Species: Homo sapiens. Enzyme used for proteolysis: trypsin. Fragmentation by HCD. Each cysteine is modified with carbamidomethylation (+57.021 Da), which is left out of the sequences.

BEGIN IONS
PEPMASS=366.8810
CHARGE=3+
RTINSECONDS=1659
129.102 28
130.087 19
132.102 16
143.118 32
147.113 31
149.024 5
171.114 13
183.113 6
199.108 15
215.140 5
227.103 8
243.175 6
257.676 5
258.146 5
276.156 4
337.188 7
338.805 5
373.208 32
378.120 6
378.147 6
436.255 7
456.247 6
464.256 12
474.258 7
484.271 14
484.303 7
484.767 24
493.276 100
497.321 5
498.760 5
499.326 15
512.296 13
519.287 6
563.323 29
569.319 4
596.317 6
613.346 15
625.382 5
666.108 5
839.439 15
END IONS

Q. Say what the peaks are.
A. [(147.113, "y1"), (276.156, "y2"), (373.208, "y3"), (474.258, "y4"), (436.255, "y7++"), (493.276, "y8++"), (497.321, "b4"), (625.382, "b5"), (129.102, "y1-H2O"), (130.087, "y1-NH3"), (258.146, "y2-H2O"), (456.247, "y4-H2O"), (484.271, "y8-H2O++"), (484.767, "y8-NH3++"), (171.114, "int(TP-CO)"), (199.108, "int(TP)"), (227.103, "int(PE)"), (512.296, "int(NRLQ)")]

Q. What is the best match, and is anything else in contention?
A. LNRLQTPEK 0.99

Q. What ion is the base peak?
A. mz=493.276; ion=y8++; description=the last 8 residues (NRLQTPEK), charge 2+

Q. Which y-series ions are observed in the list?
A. y1, y2, y3, y4, y7 and y8.

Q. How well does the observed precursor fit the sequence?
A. Compared with the calculated m/z (366.8804), the error amounts to +1.7 ppm.